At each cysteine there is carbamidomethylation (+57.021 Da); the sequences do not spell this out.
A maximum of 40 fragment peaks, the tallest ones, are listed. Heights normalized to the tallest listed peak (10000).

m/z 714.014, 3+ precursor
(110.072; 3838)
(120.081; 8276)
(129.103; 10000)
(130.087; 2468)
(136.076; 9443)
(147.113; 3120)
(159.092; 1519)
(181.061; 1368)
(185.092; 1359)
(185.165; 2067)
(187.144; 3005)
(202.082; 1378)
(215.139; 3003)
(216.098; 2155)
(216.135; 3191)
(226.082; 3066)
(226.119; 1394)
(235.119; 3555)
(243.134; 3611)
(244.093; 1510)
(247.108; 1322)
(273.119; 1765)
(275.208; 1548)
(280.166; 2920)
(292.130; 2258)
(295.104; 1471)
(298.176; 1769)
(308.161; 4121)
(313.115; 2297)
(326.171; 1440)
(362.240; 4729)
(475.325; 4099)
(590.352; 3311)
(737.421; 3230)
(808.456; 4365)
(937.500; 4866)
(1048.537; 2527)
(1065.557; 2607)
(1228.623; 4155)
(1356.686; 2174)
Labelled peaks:
- 147.113: y1
- 275.208: y2
- 362.240: y3
- 475.325: y4
- 590.352: y5
- 737.421: y6
- 808.456: y7
- 937.500: y8
- 1065.557: y9
- 1228.623: y10
- 1356.686: y12
- 326.171: b3
- 129.103: y1-H2O
- 130.087: y1-NH3
- 1048.537: y9-NH3
- 308.161: b3-H2O
- 185.092: a2
- 298.176: a3
- 187.144: TI-CO internal
- 202.082: NS internal
- 215.139: TI internal
- 216.098: SQ internal
- 216.135: SK internal
- 226.082: EN-H2O internal
- 243.134: IE internal
- 244.093: EN internal
- 273.119: SQG internal
- 292.130: YQ internal
- 120.081: immonium F
- 136.076: immonium Y
Best hit: (pyro)-QTIENSQGAYQEAFDISKK [confident, 99%]
Theoretical neutral mass: 2139.0120 Da | Species: Mus musculus | Measured neutral mass: 2139.020 Da | Residues the ladder does not order: Q1-I3, E4-Q7, G8-A9

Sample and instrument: Species of origin: Mus musculus. The sample: strain: C57BL/6J; material: isolated lung alveolar type 2 cells; genotype: wild type (WT/CreERT). The protease used was trypsin. MS/MS on Q Exactive HF, fragmentation by HCD.